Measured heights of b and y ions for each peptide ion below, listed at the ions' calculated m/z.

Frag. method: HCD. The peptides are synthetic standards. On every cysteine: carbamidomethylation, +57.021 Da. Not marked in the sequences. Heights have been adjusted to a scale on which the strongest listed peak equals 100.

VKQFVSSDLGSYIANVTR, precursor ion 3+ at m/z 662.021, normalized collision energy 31
-----
175.119:14 <y1>;
228.171:5 <b2>;
276.167:6 <y2>;
356.229:5 <b3>;
375.235:3 <y3>;
418.735:2 <y7++>;
489.278:31 <y4>;
503.298:7 <b4>;
531.285:3 <b10++>;
560.315:100 <y5>;
602.366:9 <b5>;
673.399:61 <y6>;
689.398:2 <b6>;
836.462:27 <y7>;
891.457:15 <b8>;
905.473:4 <b17++>;
923.495:16 <y8>;
980.516:28 <y9>;
1004.541:4 <b9>;
1061.563:3 <b10>;
1093.600:3 <y10>;
1148.595:9 <b11>;
1311.658:7 <b12>
-----

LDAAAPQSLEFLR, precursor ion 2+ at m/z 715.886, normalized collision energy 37
-----
175.119:19 <y1>;
229.118:30 <b2>;
288.203:5 <y2>;
300.155:34 <b3>;
371.193:9 <b4>;
435.271:10 <y3>;
495.274:8 <y8++>;
564.314:5 <y4>;
677.398:4 <y5>;
764.430:22 <y6>;
892.489:11 <y7>;
989.541:100 <y8>;
1060.579:21 <y9>;
1131.616:8 <y10>;
1202.653:5 <y11>;
1317.680:3 <y12>
-----

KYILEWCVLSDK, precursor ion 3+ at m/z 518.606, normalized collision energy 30
-----
147.113:42 <y1>;
262.140:14 <y2>;
349.172:57 <y3>;
361.181:11 <y6++>;
405.250:9 <b3>;
462.256:100 <y4>;
561.324:79 <y5>;
647.376:65 <b5>;
721.355:59 <y6>;
833.456:24 <b6>;
907.434:10 <y7>
-----

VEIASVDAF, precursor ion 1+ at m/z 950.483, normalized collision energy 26
-----
166.086:6 <y1>;
229.118:71 <b2>;
237.123:9 <y2>;
342.202:100 <b3>;
352.150:22 <y3>;
413.239:90 <b4>;
451.219:11 <y4>;
500.271:75 <b5>;
538.251:34 <y5>;
599.340:49 <b6>;
609.288:27 <y6>;
714.367:94 <b7>;
722.372:28 <y7>;
785.404:47 <b8>;
851.415:2 <y8>
-----

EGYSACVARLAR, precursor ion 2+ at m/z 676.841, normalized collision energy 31
-----
175.119:62 <y1>;
187.071:11 <b2>;
246.156:7 <y2>;
343.227:1 <y6++>;
350.135:9 <b3>;
359.240:13 <y3>;
423.242:4 <y7++>;
437.167:4 <b4>;
458.761:8 <y8++>;
502.277:11 <y9++>;
508.204:3 <b5>;
515.341:1 <y4>;
554.266:1 <b10++>;
583.809:9 <y10++>;
586.378:5 <y5>;
589.785:1 <b11++>;
612.319:100 <y11++>;
685.447:4 <y6>;
767.303:1 <b7>;
845.477:4 <y7>;
916.515:3 <y8>;
994.441:7 <b9>;
1003.547:3 <y9>;
1107.525:4 <b10>;
1178.562:34 <b11>
-----

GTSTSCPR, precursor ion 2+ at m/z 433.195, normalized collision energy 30
-----
159.076:25 <b2>;
175.119:21 <y1>;
272.172:37 <y2>;
432.202:21 <y3>;
519.234:72 <y4>;
620.282:36 <y5>;
707.314:100 <y6>
-----

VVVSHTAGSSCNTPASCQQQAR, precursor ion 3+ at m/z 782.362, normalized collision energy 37
-----
175.119:15 <y1>;
199.144:30 <b2>;
246.156:12 <y2>;
298.213:3 <b3>;
374.215:12 <y3>;
385.245:2 <b4>;
395.685:2 <y6++>;
419.725:1 <b9++>;
439.201:2 <y7++>;
474.719:1 <y8++>;
502.273:14 <y4>;
522.303:8 <b5>;
523.246:23 <y9++>;
573.770:1 <y10++>;
623.351:13 <b6>;
630.332:14 <y5>;
650.801:2 <b13++>;
694.388:7 <b7>;
751.410:7 <b8>;
790.362:19 <y6>;
838.442:6 <b9>;
877.394:46 <y7>;
925.474:3 <b10>;
948.432:27 <y8>;
1045.484:100 <y9>;
1085.504:3 <b11>;
1146.532:4 <y10>;
1199.547:5 <b12>;
1260.575:2 <y11>;
1300.595:2 <b13>
-----

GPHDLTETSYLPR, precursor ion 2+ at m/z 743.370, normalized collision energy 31
-----
155.081:14 <b2>;
175.119:12 <y1>;
272.172:19 <y2>;
292.140:38 <b3>;
385.256:6 <y3>;
407.167:39 <b4>;
520.251:25 <b5>;
548.319:4 <y4>;
621.299:9 <b6>;
635.351:10 <y5>;
666.333:100 <y11++>;
714.859:13 <y12++>;
736.399:26 <y6>;
750.342:7 <b7>;
851.389:3 <b8>;
865.441:24 <y7>;
966.489:65 <y8>;
1079.573:36 <y9>;
1194.600:54 <y10>;
1214.569:8 <b11>;
1331.659:19 <y11>
-----

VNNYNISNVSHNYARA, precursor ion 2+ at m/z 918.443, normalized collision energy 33
-----
214.119:36 <b2>;
246.156:6 <y2>;
317.193:10 <y3>;
328.162:35 <b3>;
459.233:1 <y8++>;
480.257:13 <y4>;
491.225:10 <b4>;
516.255:1 <y9++>;
559.771:5 <y10++>;
594.299:22 <y5>;
605.268:9 <b5>;
616.313:3 <y11++>;
673.334:9 <y12++>;
718.352:8 <b6>;
731.358:22 <y6>;
754.866:7 <y13++>;
760.350:3 <b13++>;
805.384:1 <b7>;
811.887:8 <y14++>;
818.390:56 <y7>;
868.909:5 <y15++>;
917.459:20 <y8>;
919.427:3 <b8>;
1031.502:26 <y9>;
1118.534:100 <y10>;
1231.618:29 <y11>;
1242.586:2 <b11>;
1345.661:40 <y12>;
1356.629:5 <b12>;
1508.724:9 <y13>;
1622.767:4 <y14>
-----

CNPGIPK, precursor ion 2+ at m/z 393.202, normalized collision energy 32
-----
147.113:12 <y1>;
244.166:100 <y2>;
256.166:8 <y5++>;
275.081:17 <b2>;
313.187:1 <y6++>;
357.250:3 <y3>;
372.134:1 <b3>;
414.271:5 <y4>;
429.155:6 <b4>;
511.324:32 <y5>;
542.239:1 <b5>;
625.367:2 <y6>
-----

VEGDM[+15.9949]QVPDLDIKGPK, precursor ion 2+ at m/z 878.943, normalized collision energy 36
-----
147.113:2 <y1>;
229.118:10 <b2>;
244.166:6 <y2>;
286.140:2 <b3>;
301.187:24 <y3>;
401.167:6 <b4>;
429.282:24 <y4>;
491.782:1 <y9++>;
542.366:19 <y5>;
548.202:4 <b5>;
657.393:6 <y6>;
676.261:7 <b6>;
770.477:14 <y7>;
885.504:4 <y8>;
982.557:100 <y9>;
1081.625:13 <y10>;
1209.684:2 <y11>
-----

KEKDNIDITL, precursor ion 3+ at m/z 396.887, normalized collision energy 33
-----
132.102:100 <y1>;
233.150:11 <y2>;
258.145:5 <b2>;
422.214:40 <b7++>;
501.267:5 <b4>;
615.310:13 <b5>;
728.394:11 <b6>;
843.421:50 <b7>;
956.505:6 <b8>
-----